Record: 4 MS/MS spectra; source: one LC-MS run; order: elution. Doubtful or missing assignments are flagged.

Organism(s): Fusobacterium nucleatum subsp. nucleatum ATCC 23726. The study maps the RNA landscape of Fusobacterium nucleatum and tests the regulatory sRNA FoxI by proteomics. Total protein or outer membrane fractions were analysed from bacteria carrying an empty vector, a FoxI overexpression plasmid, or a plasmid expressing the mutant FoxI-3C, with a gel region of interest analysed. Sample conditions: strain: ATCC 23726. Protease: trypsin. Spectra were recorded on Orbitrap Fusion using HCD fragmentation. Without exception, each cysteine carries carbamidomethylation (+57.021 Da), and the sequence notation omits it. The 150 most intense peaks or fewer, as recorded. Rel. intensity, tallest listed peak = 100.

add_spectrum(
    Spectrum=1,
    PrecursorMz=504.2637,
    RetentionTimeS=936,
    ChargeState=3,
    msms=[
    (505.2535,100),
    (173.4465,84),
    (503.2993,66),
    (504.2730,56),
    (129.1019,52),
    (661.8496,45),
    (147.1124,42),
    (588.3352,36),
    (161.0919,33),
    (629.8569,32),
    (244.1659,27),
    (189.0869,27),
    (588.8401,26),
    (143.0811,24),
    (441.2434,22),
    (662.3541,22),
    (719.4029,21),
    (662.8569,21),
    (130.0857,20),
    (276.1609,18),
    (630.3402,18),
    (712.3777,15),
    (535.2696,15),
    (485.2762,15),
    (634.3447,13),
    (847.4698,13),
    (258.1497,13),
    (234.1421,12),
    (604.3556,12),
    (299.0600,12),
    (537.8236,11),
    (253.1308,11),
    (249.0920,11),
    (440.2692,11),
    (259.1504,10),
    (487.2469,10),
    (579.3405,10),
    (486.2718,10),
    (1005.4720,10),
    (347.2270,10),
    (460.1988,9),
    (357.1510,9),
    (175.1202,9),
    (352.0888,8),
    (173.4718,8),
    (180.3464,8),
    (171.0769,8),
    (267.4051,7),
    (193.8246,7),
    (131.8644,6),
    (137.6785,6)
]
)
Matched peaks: 147.1124 -> y1 +K; 347.2270 -> y3 +TV; 604.3556 -> y5 +KE; 719.4029 -> y6 +D; 588.3352 -> y10++; 661.8496 -> y11++ +M[Oxidation]; 712.3777 -> y12++ +T; 189.0869 -> b2 +ST; 129.1019 -> y1-H2O; 130.0857 -> y1-NH3; 579.3405 -> y10-H2O++; 629.8569 -> y11-CH4SO++; 171.0769 -> b2-H2O; 161.0919 -> a2; 588.8401 -> y10++ 13C; 662.3541 -> y11++ 13C; 662.8569 -> y11++ 13C2
Best match: STM[Oxidation]TNLKDKETVK
Match confidence: 0.95
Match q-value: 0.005 | Protein match: HicB family protein (HMPREF0397_0611, D5RBM6) | Protein's organism: Fusobacterium nucleatum | Residues whose order the peaks leave open: T4-K7, K9-E10, T11-V12

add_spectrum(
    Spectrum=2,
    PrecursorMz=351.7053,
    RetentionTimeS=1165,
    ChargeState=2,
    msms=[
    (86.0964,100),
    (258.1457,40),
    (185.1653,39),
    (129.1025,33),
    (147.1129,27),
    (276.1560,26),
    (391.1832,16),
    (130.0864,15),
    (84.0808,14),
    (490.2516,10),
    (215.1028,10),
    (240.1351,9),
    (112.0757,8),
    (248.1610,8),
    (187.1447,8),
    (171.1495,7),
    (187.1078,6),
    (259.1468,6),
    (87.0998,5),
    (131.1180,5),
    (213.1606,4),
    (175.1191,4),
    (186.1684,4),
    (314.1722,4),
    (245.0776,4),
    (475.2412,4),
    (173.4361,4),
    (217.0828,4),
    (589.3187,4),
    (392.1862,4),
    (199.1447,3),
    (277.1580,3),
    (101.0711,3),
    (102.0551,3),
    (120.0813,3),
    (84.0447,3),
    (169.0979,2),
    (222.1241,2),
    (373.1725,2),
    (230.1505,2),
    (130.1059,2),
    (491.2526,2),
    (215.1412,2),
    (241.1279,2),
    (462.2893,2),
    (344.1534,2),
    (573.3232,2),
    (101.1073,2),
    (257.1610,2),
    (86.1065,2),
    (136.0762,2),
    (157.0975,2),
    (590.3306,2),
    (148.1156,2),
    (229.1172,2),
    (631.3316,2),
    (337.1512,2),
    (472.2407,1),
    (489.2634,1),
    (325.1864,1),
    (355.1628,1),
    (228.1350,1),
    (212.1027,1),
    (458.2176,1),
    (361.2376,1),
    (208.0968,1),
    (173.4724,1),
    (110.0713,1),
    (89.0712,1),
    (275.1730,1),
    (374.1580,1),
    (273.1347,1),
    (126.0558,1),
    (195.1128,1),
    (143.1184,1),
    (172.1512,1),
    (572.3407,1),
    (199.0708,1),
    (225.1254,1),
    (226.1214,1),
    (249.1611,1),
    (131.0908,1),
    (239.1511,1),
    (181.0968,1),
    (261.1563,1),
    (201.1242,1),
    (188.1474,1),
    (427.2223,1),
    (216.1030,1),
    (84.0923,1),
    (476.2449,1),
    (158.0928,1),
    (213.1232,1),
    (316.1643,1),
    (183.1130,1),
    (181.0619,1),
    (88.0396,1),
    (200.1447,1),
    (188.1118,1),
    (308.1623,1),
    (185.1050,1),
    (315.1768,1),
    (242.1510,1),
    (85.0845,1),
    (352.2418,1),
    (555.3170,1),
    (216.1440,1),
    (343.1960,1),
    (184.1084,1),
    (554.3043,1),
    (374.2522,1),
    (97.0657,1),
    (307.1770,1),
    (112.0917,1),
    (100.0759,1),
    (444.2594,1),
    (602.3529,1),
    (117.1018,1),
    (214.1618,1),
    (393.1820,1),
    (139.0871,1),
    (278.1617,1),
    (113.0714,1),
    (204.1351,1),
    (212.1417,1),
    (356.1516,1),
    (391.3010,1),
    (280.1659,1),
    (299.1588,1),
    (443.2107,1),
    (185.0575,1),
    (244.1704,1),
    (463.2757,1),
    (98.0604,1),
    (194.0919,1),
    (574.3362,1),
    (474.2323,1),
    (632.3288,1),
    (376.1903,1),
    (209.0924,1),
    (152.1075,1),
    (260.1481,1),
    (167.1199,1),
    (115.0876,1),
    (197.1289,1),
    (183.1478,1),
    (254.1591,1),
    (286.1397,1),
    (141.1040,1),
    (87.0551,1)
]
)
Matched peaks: no ion series assigned
Best match: unknown

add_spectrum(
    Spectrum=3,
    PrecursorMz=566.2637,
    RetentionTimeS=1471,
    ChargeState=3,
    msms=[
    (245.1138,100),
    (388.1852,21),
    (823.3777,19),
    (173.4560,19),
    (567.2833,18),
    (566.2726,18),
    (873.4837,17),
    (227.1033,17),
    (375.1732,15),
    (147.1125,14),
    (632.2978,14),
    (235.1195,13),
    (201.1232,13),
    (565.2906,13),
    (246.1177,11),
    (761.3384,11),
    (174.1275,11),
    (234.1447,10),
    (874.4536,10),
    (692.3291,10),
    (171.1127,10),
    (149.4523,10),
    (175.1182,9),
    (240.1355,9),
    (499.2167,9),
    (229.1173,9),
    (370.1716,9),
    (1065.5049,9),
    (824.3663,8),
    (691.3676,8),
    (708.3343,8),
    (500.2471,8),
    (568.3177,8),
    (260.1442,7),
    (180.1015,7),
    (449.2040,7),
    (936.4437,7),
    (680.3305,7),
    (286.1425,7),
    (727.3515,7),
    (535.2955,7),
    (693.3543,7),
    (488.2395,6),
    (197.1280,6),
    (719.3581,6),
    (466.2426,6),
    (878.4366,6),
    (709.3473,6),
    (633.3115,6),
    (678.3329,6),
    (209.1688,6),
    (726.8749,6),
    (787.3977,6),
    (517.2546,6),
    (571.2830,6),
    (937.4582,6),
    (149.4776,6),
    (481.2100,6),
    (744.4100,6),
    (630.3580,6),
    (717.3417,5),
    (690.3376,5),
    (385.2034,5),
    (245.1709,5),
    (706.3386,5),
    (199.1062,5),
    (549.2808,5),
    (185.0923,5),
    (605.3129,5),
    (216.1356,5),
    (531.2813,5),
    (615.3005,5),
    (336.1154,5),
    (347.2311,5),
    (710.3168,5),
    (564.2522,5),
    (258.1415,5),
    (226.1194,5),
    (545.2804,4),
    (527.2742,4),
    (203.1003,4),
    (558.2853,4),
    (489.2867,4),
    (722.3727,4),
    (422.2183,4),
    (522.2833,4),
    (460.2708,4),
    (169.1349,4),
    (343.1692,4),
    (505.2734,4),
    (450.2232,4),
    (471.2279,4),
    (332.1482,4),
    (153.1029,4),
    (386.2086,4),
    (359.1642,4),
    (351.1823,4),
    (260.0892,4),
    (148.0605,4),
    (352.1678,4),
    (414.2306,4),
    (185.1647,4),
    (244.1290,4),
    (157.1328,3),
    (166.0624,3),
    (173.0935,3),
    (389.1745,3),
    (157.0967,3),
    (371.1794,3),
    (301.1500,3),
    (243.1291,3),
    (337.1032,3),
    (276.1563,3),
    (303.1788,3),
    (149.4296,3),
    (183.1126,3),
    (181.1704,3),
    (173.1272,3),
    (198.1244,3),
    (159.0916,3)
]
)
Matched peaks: no ion series assigned
Best match: none found

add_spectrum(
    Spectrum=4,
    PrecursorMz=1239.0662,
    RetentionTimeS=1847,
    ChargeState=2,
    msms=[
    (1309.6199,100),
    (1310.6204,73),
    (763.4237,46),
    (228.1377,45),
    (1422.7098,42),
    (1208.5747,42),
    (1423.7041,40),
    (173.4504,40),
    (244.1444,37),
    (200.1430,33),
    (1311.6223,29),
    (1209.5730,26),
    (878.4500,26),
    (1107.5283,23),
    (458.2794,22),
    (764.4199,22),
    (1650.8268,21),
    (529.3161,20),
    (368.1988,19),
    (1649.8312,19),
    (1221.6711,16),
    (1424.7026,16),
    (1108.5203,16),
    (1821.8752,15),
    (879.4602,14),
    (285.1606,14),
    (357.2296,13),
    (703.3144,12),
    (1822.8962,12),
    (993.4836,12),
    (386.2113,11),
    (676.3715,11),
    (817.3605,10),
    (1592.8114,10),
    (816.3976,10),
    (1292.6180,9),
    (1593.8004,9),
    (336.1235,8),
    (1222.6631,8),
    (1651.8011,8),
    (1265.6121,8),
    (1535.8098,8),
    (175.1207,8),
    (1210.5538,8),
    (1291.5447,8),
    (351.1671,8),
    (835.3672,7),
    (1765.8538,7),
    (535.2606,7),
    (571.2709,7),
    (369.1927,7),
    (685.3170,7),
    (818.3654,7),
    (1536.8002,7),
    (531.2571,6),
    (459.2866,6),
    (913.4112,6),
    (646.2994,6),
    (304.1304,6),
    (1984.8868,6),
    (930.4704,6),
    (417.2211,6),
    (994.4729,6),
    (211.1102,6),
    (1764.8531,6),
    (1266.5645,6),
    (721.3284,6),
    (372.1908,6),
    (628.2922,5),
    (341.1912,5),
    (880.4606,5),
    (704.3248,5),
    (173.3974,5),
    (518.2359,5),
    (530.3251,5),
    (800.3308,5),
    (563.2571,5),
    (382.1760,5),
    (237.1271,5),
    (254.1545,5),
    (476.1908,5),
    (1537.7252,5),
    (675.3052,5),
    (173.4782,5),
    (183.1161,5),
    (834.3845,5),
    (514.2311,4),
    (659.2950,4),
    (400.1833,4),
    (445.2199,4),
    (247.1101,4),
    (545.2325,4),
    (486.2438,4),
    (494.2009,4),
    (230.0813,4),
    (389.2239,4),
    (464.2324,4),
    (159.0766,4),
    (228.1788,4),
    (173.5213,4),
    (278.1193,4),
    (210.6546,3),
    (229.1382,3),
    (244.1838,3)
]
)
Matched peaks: no ion series assigned
Best match: none found